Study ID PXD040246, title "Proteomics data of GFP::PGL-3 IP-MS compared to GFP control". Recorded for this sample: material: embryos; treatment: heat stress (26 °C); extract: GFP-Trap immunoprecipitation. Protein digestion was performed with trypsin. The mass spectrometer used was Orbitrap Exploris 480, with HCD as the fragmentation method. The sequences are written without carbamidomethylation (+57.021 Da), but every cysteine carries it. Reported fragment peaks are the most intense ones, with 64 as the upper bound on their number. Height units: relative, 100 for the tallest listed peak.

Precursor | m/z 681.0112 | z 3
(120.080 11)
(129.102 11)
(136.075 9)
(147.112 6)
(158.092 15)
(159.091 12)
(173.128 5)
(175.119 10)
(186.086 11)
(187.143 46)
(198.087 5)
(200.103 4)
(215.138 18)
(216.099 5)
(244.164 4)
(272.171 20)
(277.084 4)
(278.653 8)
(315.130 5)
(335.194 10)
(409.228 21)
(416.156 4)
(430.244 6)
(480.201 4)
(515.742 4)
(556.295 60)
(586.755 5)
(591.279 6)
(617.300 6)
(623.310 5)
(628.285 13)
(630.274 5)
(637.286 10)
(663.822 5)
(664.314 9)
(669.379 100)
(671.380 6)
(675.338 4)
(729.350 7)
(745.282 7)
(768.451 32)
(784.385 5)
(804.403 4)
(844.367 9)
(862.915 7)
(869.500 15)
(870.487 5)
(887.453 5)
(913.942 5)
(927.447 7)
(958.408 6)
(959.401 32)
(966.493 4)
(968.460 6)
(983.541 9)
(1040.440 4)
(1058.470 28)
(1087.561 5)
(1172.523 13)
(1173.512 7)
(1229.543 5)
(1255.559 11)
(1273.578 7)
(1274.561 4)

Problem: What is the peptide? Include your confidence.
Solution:
- TLYDHVDDVNTVIFHPR [99%]

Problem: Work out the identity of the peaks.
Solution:
- F immonium, 120.080
- Y immonium, 136.075
- y1-NH3, 158.092
- y1, 175.119
- a2, 187.143
- int. NT-H2O, 198.087
- b2, 215.138
- int. NT, 216.099
- y2, 272.171
- y4++, 278.653
- y5++, 335.194
- y3, 409.228
- int. YDH, 416.156
- b8++, 480.201
- y4, 556.295
- b10++, 586.755
- b11-H2O++, 628.285
- b11++, 637.286
- y5, 669.379
- p-NH3+++, 675.338
- b6, 729.350
- y6, 768.451
- y7, 869.500
- y15++, 913.942
- b8, 959.401
- y8, 983.541
- b9, 1058.470
- b10, 1172.523
- b11-H2O, 1255.559
- b11, 1273.578

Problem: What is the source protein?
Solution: Cleavage stimulation factor 50 kDa subunit (cpf-1, Q19864), residues 165 to 181.

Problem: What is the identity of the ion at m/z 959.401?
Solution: What appears at m/z 959.401 is b8, namely the first 8 residues (TLYDHVDD), charge 1+.

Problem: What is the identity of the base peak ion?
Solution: mz=669.379; ion=y5; description=the last 5 residues (IFHPR), charge 1+

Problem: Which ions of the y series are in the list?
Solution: y1, y2, y3, y4, y5, y6, y7, y8 and y15.